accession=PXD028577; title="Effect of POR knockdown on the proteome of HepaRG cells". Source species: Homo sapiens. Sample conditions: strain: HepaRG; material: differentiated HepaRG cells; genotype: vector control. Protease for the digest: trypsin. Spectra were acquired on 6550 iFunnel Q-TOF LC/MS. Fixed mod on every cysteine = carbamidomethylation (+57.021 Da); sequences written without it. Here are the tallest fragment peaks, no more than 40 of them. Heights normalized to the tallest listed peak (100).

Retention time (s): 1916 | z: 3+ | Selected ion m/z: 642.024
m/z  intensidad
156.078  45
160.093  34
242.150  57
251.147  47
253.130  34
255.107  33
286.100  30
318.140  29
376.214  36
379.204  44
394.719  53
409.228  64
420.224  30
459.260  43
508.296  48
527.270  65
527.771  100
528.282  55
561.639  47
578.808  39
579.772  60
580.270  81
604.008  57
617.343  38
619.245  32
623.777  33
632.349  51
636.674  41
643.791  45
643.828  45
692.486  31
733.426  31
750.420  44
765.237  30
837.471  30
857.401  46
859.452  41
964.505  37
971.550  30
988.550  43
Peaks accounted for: 156.078 -> y1, 253.130 -> y2, 409.228 -> y3, 508.296 -> y4, 750.420 -> y6, 617.343 -> y10(2+), 561.639 -> y14(3+), 242.150 -> b2, 379.204 -> b3, 394.719 -> b7(2+), 988.550 -> b9, 971.550 -> b9-17, 578.808 -> b10-18(2+), 643.828 -> b11-17(2+), 528.282 -> int WELV
First choice: LQHIQAPLSWELVRPH (0.99)
Calculated monoisotopic mass: 1923.0479 Da; Matched intensity: 39%; Bonds covered: 10 of 15; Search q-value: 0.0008; Observed mass: 1923.050 Da; Specificity: one end was not made by the enzyme; Residues the ladder does not order: L1-Q2, I4-A6, L8-S9, E11-L12